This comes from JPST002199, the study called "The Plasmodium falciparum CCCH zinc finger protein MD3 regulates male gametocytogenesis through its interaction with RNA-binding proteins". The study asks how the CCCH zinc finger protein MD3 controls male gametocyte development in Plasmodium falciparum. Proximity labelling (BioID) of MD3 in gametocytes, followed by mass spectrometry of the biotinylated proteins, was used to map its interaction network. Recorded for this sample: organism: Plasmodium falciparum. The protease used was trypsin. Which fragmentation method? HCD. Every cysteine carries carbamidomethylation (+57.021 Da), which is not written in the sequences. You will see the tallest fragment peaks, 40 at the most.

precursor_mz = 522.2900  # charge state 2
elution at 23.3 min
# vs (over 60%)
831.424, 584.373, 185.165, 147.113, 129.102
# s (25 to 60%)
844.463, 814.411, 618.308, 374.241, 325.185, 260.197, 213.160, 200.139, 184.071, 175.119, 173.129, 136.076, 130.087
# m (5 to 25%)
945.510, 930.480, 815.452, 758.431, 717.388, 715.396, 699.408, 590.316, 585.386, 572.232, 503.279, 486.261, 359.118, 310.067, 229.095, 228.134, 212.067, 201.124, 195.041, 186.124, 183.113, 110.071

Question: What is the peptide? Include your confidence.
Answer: IVNVDQDIK
Reliability: almost certain

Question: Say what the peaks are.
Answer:
y1	147.113
y2	260.197
y4	503.279
y5	618.308
y6	717.388
y7	831.424
y8	930.480
b2	213.160
y1-18	129.102
y1-17	130.087
y4-17	486.261
a2	185.165
internal DQD	359.118

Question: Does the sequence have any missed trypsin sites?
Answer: No site was missed.

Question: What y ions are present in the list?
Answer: y1, y2, y4, y5, y6, y7 and y8.